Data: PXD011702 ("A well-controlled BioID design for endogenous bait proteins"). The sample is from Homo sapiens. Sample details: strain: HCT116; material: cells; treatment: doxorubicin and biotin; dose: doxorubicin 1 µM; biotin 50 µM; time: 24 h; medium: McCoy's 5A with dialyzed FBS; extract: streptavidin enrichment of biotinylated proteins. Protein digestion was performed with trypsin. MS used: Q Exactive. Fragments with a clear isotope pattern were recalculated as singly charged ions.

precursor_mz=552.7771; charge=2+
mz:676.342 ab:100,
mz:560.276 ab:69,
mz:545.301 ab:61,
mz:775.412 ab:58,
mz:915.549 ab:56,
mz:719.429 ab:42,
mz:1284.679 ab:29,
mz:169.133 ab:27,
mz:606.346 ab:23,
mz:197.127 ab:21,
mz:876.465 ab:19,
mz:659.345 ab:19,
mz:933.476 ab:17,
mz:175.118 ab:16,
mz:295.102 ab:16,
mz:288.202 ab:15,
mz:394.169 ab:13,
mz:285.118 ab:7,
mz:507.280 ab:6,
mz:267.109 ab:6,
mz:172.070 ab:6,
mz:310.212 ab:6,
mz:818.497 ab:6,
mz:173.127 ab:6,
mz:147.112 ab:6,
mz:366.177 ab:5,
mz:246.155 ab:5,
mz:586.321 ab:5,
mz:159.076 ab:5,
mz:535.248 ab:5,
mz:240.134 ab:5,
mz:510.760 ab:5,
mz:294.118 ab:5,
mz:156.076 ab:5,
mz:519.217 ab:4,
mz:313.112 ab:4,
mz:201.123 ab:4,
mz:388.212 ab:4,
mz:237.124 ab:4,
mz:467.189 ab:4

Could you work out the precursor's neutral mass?
Take the m/z, subtract 1.00728, multiply what remains by 2, and you get 1103.540 Da.

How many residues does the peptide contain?
Residues: 11.

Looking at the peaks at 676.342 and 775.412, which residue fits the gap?
The interval measures 99.070 and matches valine (V), residue mass 99.068.

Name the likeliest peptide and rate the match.
GNGTVMGAEIR (fairly confident, 95%)

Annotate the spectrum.
175.118 y1 | 288.202 y2 | 545.301 y5 | 676.342 y6 | 775.412 y7 | 388.212 y7^2 | 876.465 y8 | 933.476 y9 | 172.070 b2 | 313.112 b4-NH3 | 159.076 GT internal | 173.127 TV-CO internal | 201.123 TV internal